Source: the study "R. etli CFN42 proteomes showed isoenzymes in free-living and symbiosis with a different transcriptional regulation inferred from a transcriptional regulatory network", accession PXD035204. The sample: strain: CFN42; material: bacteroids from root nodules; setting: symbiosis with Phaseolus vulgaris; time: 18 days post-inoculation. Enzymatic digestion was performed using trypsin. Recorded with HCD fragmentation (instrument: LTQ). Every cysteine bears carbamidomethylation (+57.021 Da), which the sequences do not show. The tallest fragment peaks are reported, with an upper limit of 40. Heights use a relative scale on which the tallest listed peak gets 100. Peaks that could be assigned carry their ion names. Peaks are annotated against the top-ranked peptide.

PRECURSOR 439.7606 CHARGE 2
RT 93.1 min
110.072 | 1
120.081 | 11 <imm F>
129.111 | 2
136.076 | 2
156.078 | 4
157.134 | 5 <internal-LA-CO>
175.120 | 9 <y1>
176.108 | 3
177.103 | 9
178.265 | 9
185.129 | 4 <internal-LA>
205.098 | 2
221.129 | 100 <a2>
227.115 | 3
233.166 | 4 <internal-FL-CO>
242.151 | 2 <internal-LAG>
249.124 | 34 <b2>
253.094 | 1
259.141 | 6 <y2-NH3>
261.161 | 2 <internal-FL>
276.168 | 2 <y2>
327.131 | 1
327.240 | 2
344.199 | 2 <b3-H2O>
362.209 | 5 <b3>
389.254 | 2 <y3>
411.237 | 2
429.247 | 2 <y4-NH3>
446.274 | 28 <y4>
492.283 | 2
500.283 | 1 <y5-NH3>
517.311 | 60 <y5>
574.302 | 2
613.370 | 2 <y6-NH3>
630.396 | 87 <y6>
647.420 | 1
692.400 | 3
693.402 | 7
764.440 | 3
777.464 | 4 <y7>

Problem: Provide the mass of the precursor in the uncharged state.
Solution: 877.507 Da, found by subtracting 1.00728 from the m/z and multiplying the difference by 2.

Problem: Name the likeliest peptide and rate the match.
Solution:
- TFLAGITR: 99%